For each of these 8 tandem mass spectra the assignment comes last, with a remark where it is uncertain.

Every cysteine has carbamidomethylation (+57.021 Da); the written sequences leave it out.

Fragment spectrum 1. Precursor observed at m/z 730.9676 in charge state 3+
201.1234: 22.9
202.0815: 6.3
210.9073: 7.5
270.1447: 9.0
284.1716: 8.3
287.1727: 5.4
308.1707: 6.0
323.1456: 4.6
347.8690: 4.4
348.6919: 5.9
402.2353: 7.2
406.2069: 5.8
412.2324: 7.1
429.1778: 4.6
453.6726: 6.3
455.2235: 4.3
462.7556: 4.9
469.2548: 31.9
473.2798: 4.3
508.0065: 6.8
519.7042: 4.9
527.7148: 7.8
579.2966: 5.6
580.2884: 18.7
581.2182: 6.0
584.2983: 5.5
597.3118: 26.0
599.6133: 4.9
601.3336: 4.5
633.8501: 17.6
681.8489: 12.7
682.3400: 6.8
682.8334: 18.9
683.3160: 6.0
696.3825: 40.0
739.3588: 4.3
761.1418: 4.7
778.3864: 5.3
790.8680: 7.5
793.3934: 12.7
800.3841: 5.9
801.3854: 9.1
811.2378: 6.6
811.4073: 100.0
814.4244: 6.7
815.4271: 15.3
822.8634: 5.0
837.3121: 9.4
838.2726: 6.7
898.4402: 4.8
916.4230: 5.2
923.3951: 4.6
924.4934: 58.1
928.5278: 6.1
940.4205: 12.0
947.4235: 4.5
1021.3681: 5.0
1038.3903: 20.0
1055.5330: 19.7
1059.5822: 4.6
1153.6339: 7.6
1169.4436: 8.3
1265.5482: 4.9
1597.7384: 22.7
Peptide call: SLS(ph)QGS(ph)TNSNMLDVQGGAHK
Certainty: 0.40
Not ruled out: SLS(ph)QGST(ph)NSNMLDVQGGAHK, probability 0.25; SLS(ph)QGSTNS(ph)NMLDVQGGAHK, probability 0.15; something else, probability 0.20
Identified fragments for the first candidate: 201.12 b2, 202.08 int. NS, 270.14 b3-H3PO4, 284.17 y2, 323.15 int. GGAH, 348.69 y7^2, 406.21 y8^2, 412.23 y4, 455.22 b5-H3PO4, 462.76 y9^2, 469.25 y5, 580.29 y6-NH3, 597.31 y6, 696.38 y7, 793.39 y8-H2O, 811.41 y8, 837.31 b8-H3PO4, 924.49 y9, 1038.39 b10-H3PO4, 1055.53 y10, 1169.44 b11-H3PO4, 1597.74 y16-H3PO4

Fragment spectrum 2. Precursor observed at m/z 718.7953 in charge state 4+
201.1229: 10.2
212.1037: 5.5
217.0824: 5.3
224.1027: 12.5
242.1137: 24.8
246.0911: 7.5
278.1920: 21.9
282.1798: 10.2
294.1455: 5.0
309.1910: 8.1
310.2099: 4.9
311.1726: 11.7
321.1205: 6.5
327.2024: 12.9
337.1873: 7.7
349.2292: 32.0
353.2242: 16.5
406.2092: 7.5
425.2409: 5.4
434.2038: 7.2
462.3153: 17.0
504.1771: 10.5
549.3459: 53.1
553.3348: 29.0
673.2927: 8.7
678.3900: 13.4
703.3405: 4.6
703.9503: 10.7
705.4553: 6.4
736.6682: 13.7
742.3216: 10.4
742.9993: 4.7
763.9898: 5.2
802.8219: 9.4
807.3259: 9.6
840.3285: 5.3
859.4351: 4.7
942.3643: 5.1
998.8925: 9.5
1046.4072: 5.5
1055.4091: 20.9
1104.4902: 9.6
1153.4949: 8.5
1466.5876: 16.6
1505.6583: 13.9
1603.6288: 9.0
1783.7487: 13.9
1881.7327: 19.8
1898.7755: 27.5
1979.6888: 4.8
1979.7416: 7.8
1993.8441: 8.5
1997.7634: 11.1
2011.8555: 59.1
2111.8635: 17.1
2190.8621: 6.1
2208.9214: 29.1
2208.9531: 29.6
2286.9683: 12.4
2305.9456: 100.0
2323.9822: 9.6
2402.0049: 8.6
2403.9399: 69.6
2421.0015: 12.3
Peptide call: GPSLNPVLDYDHGS(ph)RSQES(ph)GYYDR
Certainty: 0.35
Not ruled out: GPSLNPVLDYDHGSRS(ph)QES(ph)GYYDR, probability 0.35; GPSLNPVLDY(ph)DHGSRSQES(ph)GYYDR, probability 0.10; GPSLNPVLDYDHGS(ph)RS(ph)QESGYYDR, probability 0.05; something else, probability 0.15
Identified fragments for the first candidate: 224.10 b3-H2O, 242.11 b3, 310.21 int. PVL, 311.17 int. NPV, 337.19 b4-H2O, 425.24 int. PVLD, 673.29 y5, 742.32 y6-H3PO4, 807.33 b21^3, 998.89 y16-H3PO4^2, 1055.41 y17-H3PO4^2, 1153.49 y19-H3PO4^2, 1466.59 y12-H3PO4, 1603.63 y13-H3PO4, 1881.73 y15-H3PO4, 1979.69 y15, 2208.92 y18-H3PO4, 2305.95 y19-H3PO4, 2403.94 y19

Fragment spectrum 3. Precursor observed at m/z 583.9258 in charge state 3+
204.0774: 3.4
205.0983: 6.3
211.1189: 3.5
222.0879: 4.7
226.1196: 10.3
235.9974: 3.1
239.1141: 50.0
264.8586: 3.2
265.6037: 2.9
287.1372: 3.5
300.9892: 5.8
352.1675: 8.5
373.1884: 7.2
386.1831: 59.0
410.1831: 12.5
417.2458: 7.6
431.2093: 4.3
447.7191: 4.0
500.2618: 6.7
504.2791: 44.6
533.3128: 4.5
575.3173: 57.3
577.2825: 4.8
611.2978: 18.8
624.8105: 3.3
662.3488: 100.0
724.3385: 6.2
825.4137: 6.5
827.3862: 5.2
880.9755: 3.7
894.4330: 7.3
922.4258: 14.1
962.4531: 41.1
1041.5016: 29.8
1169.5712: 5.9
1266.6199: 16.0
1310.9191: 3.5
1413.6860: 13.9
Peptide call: THFPQFS(ph)YSASIRE
Certainty: 0.99
Not ruled out: nothing close
Formula: C76H109N20O26P
Explained intensity: 76%
Bond coverage: 8 of 13
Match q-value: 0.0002
Stretches of unproven order: T1-H2, P4-Q5, F6-S7, I12-E14
Identified fragments: 211.12 a2, 226.12 int. PQ, 239.11 b2, 287.14 y2-NH3, 373.19 int. FPQ, 386.18 b3, 417.25 y3, 447.72 y8-H3PO4^2, 504.28 y4, 575.32 y5, 611.30 b5, 662.35 y6, 825.41 y7, 827.39 b7-H3PO4, 894.43 y8-H3PO4, 1041.50 y9-H3PO4, 1169.57 y10-H3PO4, 1266.62 y11-H3PO4, 1413.69 y12-H3PO4

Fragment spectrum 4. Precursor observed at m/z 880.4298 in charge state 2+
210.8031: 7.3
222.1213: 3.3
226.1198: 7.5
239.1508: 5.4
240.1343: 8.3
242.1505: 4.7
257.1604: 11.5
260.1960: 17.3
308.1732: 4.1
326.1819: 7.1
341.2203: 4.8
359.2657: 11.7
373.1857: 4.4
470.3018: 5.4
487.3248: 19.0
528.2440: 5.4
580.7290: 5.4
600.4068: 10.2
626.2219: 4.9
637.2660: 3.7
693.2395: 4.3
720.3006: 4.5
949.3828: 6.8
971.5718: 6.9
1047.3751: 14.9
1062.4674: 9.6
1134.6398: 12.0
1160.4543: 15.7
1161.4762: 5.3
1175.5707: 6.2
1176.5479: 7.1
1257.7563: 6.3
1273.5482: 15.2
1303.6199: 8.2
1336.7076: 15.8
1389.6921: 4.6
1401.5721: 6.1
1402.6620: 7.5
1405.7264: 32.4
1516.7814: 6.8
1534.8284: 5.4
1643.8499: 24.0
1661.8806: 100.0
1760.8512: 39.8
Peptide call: KQS(ph)SDYEELIQVLK
Certainty: 0.95
Not ruled out: nothing close
Formula: C74H123N18O29P
Explained intensity: 55%
Bond coverage: 9 of 13
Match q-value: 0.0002
Stretches of unproven order: K1-Q2, S4-D5, L13-K14
Identified fragments: 239.15 b2-H2O, 240.13 b2-NH3, 242.15 int. IQ, 257.16 b2, 260.20 y2, 326.18 b3-H3PO4, 341.22 int. IQV, 359.27 y3, 470.30 y4-NH3, 487.32 y4, 528.24 b5-H3PO4, 580.73 b9^2, 600.41 y5, 626.22 b5, 637.27 b10^2, 949.38 b8-H3PO4, 971.57 y8, 1047.38 b8, 1062.47 b9-H3PO4, 1134.64 y9, 1160.45 b9, 1175.57 b10-H3PO4, 1273.55 b10, 1303.62 b11-H3PO4, 1336.71 y11, 1401.57 b11, 1402.66 b12-H3PO4, 1405.73 y12-H3PO4

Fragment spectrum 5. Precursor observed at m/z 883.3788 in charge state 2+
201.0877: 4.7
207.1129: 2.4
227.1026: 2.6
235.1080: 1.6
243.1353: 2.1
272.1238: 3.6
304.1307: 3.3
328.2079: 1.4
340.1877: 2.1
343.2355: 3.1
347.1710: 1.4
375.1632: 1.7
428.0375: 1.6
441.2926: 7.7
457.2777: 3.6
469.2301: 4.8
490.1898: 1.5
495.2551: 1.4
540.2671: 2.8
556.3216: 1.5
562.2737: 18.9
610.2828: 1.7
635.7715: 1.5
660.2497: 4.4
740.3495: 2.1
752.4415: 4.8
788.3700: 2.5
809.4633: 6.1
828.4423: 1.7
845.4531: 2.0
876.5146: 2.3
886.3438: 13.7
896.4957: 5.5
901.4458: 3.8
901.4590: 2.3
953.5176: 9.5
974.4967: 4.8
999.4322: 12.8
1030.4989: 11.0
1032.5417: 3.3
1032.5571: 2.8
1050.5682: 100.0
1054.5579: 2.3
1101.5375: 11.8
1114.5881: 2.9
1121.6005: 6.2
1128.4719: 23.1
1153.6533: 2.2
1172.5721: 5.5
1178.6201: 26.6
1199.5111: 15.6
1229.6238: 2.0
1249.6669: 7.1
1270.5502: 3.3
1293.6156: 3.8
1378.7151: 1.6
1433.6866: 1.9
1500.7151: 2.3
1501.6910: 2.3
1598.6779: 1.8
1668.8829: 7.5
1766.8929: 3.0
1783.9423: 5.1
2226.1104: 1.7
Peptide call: SFS(ph)ADGFEM(ox)LQNPVK
Certainty: 0.85
Not ruled out: S(ph)FSADGFEM(ox)LQNPVK, probability 0.05
Formula: C74H113N18O28PS
Explained intensity: 8%
Bond coverage: 6 of 14
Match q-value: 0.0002
Stretches of unproven order: S1-F2, S3-A4, D5-F7, M9-Q11, P13-K15
Identified fragments for the first candidate: 207.11 a2, 235.11 b2, 304.13 b3-H3PO4, 343.24 y3, 375.16 b4-H3PO4, 457.28 y4, 490.19 b5-H3PO4, 845.45 y7, 974.50 y8, 1114.59 y10-CH4SO, 1229.62 y11-CH4SO, 1293.62 y11, 1433.69 y13-H3PO4

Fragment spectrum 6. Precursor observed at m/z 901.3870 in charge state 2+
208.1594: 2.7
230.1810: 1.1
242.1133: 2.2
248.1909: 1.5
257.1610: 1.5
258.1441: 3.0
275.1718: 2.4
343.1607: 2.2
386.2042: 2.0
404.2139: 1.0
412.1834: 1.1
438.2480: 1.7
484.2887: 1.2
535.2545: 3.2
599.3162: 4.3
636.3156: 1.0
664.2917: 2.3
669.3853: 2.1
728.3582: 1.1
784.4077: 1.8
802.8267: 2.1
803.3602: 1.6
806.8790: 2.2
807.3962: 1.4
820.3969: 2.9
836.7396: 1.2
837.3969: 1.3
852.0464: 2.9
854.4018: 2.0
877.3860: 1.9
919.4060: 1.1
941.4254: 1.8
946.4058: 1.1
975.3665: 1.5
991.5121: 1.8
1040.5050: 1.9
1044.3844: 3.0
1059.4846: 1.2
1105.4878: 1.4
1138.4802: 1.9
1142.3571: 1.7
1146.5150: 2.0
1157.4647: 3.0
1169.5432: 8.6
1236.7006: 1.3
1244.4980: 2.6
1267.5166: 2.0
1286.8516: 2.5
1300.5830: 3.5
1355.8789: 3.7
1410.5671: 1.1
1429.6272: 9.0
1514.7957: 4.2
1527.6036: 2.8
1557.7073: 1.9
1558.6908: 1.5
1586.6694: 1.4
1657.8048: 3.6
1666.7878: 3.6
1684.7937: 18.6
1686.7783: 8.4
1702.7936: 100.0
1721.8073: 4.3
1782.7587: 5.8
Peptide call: RVVEDEGS(ph)SVEMEQK
Certainty: 0.75
Not ruled out: RVVEDEGSS(ph)VEMEQK, probability 0.20
Identified fragments for the first candidate: 257.16 y2-H2O, 258.14 y2-NH3, 275.17 y2, 386.20 y3-H2O, 404.21 y3, 484.29 b4, 535.25 y4, 599.32 b5, 664.29 y5, 728.36 b6, 854.40 b8-H3PO4, 941.43 b9-H3PO4, 1040.51 b10-H3PO4, 1105.49 y10-H3PO4, 1138.48 b10, 1169.54 b11-H3PO4, 1267.52 b11, 1300.58 b12-H3PO4, 1429.63 b13-H3PO4, 1527.60 b13

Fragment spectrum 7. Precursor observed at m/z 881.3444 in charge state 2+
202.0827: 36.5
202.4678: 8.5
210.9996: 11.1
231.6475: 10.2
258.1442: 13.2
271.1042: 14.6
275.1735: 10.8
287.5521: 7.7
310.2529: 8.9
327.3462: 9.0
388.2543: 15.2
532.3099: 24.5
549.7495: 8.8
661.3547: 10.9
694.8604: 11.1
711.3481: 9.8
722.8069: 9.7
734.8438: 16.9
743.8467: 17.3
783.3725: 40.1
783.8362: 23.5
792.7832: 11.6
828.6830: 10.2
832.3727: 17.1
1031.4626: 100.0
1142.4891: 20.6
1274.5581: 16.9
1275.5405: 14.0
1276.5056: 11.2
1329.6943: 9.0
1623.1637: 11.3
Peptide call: NSSTDQGS(ph)DEEGSLQK
Certainty: 0.90
Not ruled out: nothing close
Formula: C64H105N20O36P
Explained intensity: 45%
Bond coverage: 5 of 15
Stretches of unproven order: N1-S2, S3-E10, G12-S13, Q15-K16
Identified fragments: 202.08 b2, 258.14 y2-NH3, 271.10 b3-H2O, 275.17 y2, 388.25 y3, 532.31 y5, 661.35 y6, 1031.46 y10-H3PO4, 1274.56 y12-H3PO4

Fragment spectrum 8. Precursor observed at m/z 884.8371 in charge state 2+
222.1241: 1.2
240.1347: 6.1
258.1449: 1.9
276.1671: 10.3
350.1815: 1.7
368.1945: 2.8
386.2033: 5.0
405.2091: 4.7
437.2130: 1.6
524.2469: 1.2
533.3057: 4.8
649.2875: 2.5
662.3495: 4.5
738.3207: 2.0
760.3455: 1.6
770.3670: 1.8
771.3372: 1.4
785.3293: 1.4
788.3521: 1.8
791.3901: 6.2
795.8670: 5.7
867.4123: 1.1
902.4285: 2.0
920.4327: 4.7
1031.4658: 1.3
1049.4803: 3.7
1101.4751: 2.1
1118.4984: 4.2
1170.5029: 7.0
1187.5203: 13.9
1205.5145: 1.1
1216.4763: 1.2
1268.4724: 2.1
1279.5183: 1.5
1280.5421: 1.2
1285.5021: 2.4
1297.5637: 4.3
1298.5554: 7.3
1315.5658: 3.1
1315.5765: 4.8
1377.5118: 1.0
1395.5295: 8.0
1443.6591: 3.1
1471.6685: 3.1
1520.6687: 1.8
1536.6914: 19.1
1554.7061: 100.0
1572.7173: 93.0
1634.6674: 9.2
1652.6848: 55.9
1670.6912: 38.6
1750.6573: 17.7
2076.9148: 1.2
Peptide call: EKQS(ph)S(ph)EEEEKETR
Certainty: 0.99
Not ruled out: nothing close
Formula: C63H107N19O36P2
Explained intensity: 15%
Bond coverage: 10 of 12
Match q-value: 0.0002
Stretches of unproven order: E1-K2, T12-R13
Identified fragments: 240.13 b2-H2O, 258.14 b2, 276.17 y2, 368.19 b3-H2O, 386.20 b3, 405.21 y3, 533.31 y4, 662.35 y5, 791.39 y6, 902.43 y7-H2O, 920.43 y7, 1031.47 y8-H2O, 1049.48 y8, 1118.50 y9-H3PO4, 1216.48 y9, 1285.50 y10-H3PO4, 1395.53 b11-H3PO4

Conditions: Sample from Homo sapiens. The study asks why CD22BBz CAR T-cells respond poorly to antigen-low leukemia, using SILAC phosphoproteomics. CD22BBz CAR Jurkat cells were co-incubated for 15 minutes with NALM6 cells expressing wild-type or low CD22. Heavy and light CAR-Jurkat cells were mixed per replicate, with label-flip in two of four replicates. Proteolysis: trypsin. Measurements were performed with Q Exactive HF-X as the instrument. Fragments with a clear isotope pattern were recalculated as singly charged ions.